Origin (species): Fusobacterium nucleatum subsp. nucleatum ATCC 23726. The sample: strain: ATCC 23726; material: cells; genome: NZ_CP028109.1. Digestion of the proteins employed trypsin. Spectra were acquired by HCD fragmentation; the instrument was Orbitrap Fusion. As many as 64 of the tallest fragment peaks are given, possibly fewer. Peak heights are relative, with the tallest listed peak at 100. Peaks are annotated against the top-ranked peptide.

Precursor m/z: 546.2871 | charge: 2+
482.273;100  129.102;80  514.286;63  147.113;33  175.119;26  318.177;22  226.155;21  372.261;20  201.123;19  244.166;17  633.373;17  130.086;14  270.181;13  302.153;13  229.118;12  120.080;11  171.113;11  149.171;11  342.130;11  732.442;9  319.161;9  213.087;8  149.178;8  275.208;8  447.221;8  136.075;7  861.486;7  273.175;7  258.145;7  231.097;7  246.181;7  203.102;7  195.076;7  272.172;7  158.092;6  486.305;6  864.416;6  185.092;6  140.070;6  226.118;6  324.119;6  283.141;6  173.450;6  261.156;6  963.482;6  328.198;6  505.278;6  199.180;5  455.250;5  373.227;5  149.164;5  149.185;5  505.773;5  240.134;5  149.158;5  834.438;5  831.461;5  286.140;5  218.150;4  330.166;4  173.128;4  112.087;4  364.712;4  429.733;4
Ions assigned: nothing assigned
Rank 1: unassigned
Neutral mass: 1090.560 Da